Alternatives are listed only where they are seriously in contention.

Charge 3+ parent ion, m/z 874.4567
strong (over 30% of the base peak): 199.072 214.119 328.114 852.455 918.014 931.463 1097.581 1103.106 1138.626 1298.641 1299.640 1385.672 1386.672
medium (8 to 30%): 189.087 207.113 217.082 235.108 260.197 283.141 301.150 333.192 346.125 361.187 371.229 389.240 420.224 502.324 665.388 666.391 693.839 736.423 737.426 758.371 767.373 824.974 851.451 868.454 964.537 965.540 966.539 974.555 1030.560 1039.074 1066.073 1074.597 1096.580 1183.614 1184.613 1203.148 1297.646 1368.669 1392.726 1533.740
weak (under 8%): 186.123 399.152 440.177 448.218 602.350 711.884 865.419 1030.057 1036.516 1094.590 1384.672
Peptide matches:
  DTEAGAEIWLLLIRGDHELNEVK | 0.99
Chemical formula: C116H185N31O38; Explained intensity: 33%; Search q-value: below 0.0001; Protein: Proline--tRNA ligase (proS, Q0K6Q0); Residues: 286-308; Protein's organism: Cupriavidus necator; Residues whose order the peaks leave open: D1-T2, L12-D16, H17-E18, L19-K23
Matched peaks: y5 (602.35); y7 (868.45); y12^2+ (711.88); y14^2+ (824.97); y15^2+ (918.01); y16^2+ (974.56); y17^2+ (1039.07); y18^2+ (1074.60); y19^2+ (1103.11); y20^2+ (1138.63); y21^2+ (1203.15); b2 (217.08); b3 (346.13); y17-NH3^2+ (1030.56); y18-NH3^2+ (1066.07); y19-NH3^2+ (1094.59); b2-H2O (199.07); b3-H2O (328.11); b4-H2O (399.15); a2 (189.09)

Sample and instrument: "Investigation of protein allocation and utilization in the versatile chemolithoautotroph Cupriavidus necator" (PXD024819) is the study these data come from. The biological material was derived from Cupriavidus necator H16. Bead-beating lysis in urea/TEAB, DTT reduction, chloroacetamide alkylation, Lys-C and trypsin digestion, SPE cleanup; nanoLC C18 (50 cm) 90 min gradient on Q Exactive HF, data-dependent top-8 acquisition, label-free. The protein sample was treated with trypsin for digestion. Instrument: Q Exactive HF; fragmentation: HCD.